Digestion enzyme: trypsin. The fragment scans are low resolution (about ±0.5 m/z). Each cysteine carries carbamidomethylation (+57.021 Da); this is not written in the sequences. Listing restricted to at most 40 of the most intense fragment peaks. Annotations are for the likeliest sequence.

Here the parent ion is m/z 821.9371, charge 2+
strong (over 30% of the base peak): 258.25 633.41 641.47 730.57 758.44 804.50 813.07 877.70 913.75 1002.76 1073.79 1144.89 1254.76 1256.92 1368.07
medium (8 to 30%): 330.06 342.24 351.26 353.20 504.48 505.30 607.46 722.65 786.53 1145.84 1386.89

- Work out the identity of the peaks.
  y4 = 504.48, y5 +E = 633.41, y6 +P = 730.57, y9 +GKS = 1002.76, y10 +A = 1073.79, y11 +A = 1144.89, b2 +KE = 258.25, b6 = 641.47, b9 +GKS = 913.75, b12 +PED = 1254.76, b13 +L = 1368.07, b3-H2O = 353.20, parent-H2O++ = 813.07, y11 isotope = 1145.84

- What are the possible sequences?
  KELQAAGKSPEDLEK
Posterior probability: 0.99
Next best: none in contention

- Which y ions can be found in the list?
  y4, y5, y6, y9, y10 and y11.

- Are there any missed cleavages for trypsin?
  2 found, after K1 and K8.